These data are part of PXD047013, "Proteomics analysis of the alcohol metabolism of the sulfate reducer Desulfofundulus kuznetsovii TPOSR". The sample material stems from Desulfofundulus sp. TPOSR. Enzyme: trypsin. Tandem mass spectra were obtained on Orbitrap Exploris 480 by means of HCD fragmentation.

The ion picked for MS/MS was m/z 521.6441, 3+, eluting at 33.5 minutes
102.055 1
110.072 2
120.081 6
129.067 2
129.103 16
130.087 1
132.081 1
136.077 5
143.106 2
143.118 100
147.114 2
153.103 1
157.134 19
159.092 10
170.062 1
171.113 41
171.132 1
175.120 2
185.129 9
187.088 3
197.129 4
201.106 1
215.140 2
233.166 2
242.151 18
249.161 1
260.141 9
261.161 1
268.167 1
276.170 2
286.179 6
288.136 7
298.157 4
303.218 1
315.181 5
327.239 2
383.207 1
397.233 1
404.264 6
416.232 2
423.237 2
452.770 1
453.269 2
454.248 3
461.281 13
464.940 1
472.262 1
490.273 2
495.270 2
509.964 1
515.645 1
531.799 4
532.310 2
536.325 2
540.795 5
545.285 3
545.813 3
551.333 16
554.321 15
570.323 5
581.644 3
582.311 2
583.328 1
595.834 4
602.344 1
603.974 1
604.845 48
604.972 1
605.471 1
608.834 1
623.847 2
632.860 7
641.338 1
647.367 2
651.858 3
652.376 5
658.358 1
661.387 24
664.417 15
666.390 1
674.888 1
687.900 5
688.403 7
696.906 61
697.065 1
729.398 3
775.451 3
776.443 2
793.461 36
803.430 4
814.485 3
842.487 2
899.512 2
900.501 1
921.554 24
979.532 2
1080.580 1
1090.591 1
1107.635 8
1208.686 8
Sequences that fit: {"GLAITWKELFTRK": "high, 99%"}
Modified residues: none
Elemental formula: C74H119N19O18
Mass error: +7.9 ppm
Matched intensity: 83%
Bonds covered: 11 of 12
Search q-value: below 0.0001
Measured neutral mass: 1561.910 Da
Residues whose order the peaks leave open: G1-L2
Peak assignments:
102.055 E immonium
120.081 F immonium
129.103 y1-H2O
130.087 y1-NH3
143.118 a2
147.114 y1
153.103 b2-H2O
157.134 LA-CO internal
159.092 W immonium
171.113 b2
185.129 LA internal
197.129 IT-H2O internal
215.140 IT internal
233.166 LF-CO internal
242.151 b3
260.141 TW-CO internal
261.161 LF internal
268.167 AIT-H2O internal
276.170 y4++
286.179 AIT internal
288.136 TW internal
303.218 y2
315.181 WK internal
397.233 y6++
404.264 y3
416.232 TWK internal
452.770 y7-NH3++
461.281 y7++
464.940 y11+++
545.813 y8-NH3++
551.333 y4
554.321 y8++
595.834 y9-H2O++
604.845 y9++
652.376 y10-H2O++
661.387 y10++
664.417 y5
687.900 y11-H2O++
688.403 y11-H2O++ M+1
696.906 y11++
775.451 y6-H2O
793.461 y6
921.554 y7
1107.635 y8
1208.686 y9